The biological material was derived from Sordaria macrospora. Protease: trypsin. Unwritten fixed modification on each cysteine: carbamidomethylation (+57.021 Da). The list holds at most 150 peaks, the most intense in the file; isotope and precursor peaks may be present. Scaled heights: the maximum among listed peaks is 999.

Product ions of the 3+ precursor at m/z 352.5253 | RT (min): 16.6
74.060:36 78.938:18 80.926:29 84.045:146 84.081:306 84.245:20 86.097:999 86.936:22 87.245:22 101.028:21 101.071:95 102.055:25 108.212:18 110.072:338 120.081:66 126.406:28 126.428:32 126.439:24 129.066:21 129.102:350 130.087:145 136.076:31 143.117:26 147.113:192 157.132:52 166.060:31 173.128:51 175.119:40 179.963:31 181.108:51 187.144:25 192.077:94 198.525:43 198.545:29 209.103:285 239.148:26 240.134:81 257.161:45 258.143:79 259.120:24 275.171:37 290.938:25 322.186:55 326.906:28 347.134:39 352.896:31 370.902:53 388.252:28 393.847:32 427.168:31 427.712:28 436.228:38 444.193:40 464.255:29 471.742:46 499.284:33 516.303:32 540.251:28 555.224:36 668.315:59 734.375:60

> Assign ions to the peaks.
86.10	imm. L/I
129.10	y1-H2O
110.07	imm. H
84.08	imm. K-NH3
209.10	AH internal
147.11	y1
84.05	imm. Q-NH3
130.09	y1-NH3
101.07	imm. Q
258.14	y2-NH3
734.38	y5
668.32	b5
322.19	b3
157.13	a2
181.11	AH-CO internal
471.74	y7++
257.16	y2-H2O
347.13	W[Dioxidation]Q internal
436.23	y6++
275.17	y2
74.06	y1++
499.28	y4-NH3
516.30	y4
427.17	AHW[Dioxidation] internal
540.25	b4
427.71	y6-NH3++
388.25	y3

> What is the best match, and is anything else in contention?
LAHW[Dioxidation]QIQK (0.90)